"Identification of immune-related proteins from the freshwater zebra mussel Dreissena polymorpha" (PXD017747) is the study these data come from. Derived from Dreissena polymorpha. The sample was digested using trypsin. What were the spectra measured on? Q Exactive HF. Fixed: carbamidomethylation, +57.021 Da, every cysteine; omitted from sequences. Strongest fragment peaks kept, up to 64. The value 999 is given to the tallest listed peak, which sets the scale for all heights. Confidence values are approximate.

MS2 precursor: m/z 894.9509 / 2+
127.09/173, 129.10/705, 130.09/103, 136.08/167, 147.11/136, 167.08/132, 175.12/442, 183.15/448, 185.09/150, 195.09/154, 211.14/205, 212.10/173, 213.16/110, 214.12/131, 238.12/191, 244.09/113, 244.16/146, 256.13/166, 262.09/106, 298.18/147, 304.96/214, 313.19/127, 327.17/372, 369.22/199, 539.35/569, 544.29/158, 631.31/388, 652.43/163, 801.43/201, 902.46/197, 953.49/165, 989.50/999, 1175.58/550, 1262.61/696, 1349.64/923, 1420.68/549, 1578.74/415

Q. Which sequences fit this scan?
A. LPSAASSWSTGLSGPAGSR
ID confidence: 99%

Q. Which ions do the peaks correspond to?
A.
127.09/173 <n/a>, 129.10/705 <n/a>, 130.09/103 <n/a>, 136.08/167 <n/a>, 147.11/136 <n/a>, 167.08/132 <int. PS-H2O>, 175.12/442 <y1>, 183.15/448 <a2>, 185.09/150 <int. PS>, 195.09/154 <n/a>, 211.14/205 <b2>, 212.10/173 <n/a>, 213.16/110 <n/a>, 214.12/131 <n/a>, 238.12/191 <int. PSA-H2O>, 244.09/113 <n/a>, 244.16/146 <n/a>, 256.13/166 <int. PSA>, 262.09/106 <n/a>, 298.18/147 <b3>, 304.96/214 <n/a>, 313.19/127 <n/a>, 327.17/372 <int. PSAA>, 369.22/199 <b4>, 539.35/569 <n/a>, 544.29/158 <y6>, 631.31/388 <y7>, 652.43/163 <n/a>, 801.43/201 <y9>, 902.46/197 <y10>, 953.49/165 <n/a>, 989.50/999 <y11>, 1175.58/550 <y12>, 1262.61/696 <y13>, 1349.64/923 <y14>, 1420.68/549 <y15>, 1578.74/415 <y17>

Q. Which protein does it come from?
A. DZIP3-like HEPN domain-containing protein (DPMN_171247, A0A9D4IFE0), residues 474 to 492.

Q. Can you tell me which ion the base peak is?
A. The peak at m/z 989.50 is the ion y11, which here means the last 11 residues (STGLSGPAGSR), charge 1+.

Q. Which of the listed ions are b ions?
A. b2, b3 and b4.